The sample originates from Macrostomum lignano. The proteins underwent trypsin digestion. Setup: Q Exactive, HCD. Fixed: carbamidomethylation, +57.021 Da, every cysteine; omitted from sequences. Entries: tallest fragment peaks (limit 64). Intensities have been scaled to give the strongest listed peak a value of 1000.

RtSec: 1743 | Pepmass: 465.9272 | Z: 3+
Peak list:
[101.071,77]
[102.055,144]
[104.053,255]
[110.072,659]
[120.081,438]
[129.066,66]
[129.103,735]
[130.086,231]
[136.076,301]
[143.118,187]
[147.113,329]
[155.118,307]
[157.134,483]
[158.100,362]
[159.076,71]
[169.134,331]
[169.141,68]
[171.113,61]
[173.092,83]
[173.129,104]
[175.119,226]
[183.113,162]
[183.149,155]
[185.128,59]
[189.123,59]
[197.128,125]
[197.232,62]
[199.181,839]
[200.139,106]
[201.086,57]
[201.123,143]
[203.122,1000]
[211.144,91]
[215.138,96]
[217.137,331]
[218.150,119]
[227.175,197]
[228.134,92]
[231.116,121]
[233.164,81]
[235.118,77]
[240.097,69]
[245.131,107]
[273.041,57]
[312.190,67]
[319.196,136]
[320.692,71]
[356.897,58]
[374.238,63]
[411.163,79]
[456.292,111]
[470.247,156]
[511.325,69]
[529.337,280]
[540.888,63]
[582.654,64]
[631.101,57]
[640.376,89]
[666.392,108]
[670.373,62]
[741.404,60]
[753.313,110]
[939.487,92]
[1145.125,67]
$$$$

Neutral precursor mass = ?
Result 1394.760 Da; calc: (m/z − 1.00728) × 3.

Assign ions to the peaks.
104.053 M immonium, 110.072 H immonium, 129.103 y1-H2O+, 130.086 y1-NH3+, 147.113 y1+, 199.181 a2+, 200.139 y2-H2O+, 201.123 y2-NH3+, 218.150 y2+, 227.175 b2+, 312.190 internal-PIT, 319.196 y3+, 411.163 internal-TGDH, 470.247 y9++, 511.325 y5-H2O+, 529.337 y5+, 666.392 y6+, 939.487 y9+

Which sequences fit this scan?
IIMVTGDHPITAK 99%

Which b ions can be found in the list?
b2.

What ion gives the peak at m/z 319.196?
The ion y3+ accounts for m/z 319.196: the last 3 residues (TAK), charge 1+.